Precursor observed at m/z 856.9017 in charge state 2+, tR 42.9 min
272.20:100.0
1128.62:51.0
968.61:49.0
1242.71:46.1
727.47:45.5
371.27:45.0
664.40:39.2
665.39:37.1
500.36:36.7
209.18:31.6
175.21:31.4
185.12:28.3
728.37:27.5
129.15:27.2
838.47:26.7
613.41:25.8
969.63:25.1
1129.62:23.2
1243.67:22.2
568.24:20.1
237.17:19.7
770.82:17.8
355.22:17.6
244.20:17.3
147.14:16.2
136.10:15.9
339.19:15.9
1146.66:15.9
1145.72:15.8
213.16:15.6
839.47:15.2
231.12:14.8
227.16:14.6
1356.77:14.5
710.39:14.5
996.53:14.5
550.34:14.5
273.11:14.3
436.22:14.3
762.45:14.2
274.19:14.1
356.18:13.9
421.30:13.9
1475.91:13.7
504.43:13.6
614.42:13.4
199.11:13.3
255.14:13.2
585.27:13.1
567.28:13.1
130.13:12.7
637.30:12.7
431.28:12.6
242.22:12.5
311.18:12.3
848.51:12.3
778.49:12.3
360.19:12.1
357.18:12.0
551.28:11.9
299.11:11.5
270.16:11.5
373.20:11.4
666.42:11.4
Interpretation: DGPSNNC[Carbamidomethyl]IQNLEVPR (99%)
Modifications: carbamidomethylation on C7
Calculated mass: 1711.7948 Da
Matched intensity: 53%
Bond coverage: 11 of 14
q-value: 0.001
From protein: VWFA domain-containing protein (A0A913XZF9)
Position in protein: 116-130
Taxon: Exaiptasia diaphana
Observed mass: 1711.789 Da
Stretches of unproven order: D1-P3, I8-Q9
Interpreted peaks: y2 = 272.20, y9 = 1128.62, y8 = 968.61, y10 = 1242.71, y6 = 727.47, y3 = 371.27, y4 = 500.36, y1 = 175.21, y6 13C = 728.37, y7-NH3 = 838.47, y5 = 613.41, y8 13C = 969.63, y9 13C = 1129.62, y10 13C = 1243.67, b6-NH3 = 568.24, b4-H2O = 339.19, y7-NH3 13C = 839.47, y11 = 1356.77, y6-NH3 = 710.39, y5 13C = 614.42, y2-NH3 = 255.14, b6 = 585.27, b6-H2O = 567.28, a3 = 242.22, b4 = 357.18, b3 = 270.16

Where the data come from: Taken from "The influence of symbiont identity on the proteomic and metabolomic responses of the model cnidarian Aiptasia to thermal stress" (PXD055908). Biological source: Exaiptasia diaphana. Sample conditions: material: host tissue fraction (symbionts removed). Protein cleavage by trypsin. Recorded with HCD fragmentation (instrument: Orbitrap Fusion Lumos). Fragment masses are of low resolution, good to about 0.5 m/z.